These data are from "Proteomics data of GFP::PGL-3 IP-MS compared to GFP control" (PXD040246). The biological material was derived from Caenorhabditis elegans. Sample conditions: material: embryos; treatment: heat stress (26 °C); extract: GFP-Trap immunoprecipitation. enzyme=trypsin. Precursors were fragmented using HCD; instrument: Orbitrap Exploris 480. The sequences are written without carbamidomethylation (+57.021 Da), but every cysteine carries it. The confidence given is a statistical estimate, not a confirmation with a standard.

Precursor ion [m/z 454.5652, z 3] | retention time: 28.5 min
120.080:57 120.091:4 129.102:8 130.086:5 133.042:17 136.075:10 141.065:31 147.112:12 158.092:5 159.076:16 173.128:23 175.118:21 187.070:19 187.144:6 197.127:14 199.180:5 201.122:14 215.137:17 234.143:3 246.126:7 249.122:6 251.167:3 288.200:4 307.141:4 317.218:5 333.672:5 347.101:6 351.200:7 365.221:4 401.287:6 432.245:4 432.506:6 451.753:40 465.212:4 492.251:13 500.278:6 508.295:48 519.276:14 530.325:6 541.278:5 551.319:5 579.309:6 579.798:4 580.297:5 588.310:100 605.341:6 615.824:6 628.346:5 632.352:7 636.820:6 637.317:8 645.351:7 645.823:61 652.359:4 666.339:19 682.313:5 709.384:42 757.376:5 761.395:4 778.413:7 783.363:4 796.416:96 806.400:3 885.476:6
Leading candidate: ADCLTRDELLR (prob. 99%)
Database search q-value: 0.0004; Precursor neutral mass: 1360.674 Da
Assigned peaks: 175.12 (y1 +R) | 288.20 (y2 +L) | 401.29 (y3 +L) | 530.33 (y4 +E) | 645.35 (y5 +D) | 451.75 (y7^2 +TR) | 508.30 (y8^2 +L) | 588.31 (y9^2 +C) | 645.82 (y10^2 +D) | 187.07 (b2 +AD) | 347.10 (b3 +C) | 158.09 (y1-NH3) | 885.48 (y7-NH3) | 579.31 (y9-H2O^2) | 579.80 (y9-NH3^2) | 636.82 (y10-H2O^2) | 159.08 (a2) | 187.14 (internal LT-CO) | 197.13 (internal LT-H2O) | 215.14 (internal LT) | 133.04 (Imm-C(cam)) | 580.30 (y9-NH3^2+i) | 637.32 (y10-H2O^2+i)